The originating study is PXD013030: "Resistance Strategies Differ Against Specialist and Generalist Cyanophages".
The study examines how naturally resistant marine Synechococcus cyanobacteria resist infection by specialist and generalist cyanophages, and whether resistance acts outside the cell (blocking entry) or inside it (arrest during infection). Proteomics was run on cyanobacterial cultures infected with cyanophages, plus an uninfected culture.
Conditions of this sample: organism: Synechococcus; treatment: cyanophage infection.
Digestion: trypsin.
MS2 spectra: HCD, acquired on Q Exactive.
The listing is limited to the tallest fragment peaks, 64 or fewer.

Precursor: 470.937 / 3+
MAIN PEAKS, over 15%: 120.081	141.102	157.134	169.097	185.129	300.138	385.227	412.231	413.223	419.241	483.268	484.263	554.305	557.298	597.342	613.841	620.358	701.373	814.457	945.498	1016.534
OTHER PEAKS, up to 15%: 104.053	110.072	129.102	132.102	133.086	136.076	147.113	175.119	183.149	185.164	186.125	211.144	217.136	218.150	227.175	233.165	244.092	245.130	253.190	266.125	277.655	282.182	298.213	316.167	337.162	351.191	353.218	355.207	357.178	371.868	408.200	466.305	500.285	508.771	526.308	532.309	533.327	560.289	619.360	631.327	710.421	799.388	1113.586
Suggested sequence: LAIPAMLFAAGHAK [99%]
Mods: none | Matched intensity: 85% | Cleavages seen: 12 of 13 | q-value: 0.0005 | Cleavage: one end was not made by the enzyme | Stretches of unproven order: L1-A2
Assigned peaks: 104.053 = M immonium | 110.072 = H immonium | 120.081 = F immonium | 129.102 = y1-H2O | 141.102 = PA-CO internal | 147.113 = y1 | 157.134 = a2 | 169.097 = PA internal | 183.149 = IP-CO internal | 185.129 = b2 | 211.144 = IP internal | 217.136 = ML-CO internal | 218.150 = y2 | 245.130 = ML internal | 266.125 = AGH internal | 277.655 = y6++ | 282.182 = AIP internal | 298.213 = b3 | 300.138 = PAM internal | 316.167 = AML internal | 337.162 = AAGH internal | 351.191 = y7++ | 353.218 = AIPA internal | 355.207 = y3 | 371.868 = y11+++ | 412.231 = y4 | 413.223 = IPAM internal | 466.305 = b5 | 483.268 = y5 | 508.771 = y10++ | 554.305 = y6 | 557.298 = y11++ | 560.289 = PAMLF internal | 597.342 = b6 | 613.841 = y12++ | 631.327 = PAMLFA internal | 701.373 = y7 | 710.421 = b7 | 814.457 = y8 | 945.498 = y9 | 1016.534 = y10 | 1113.586 = y11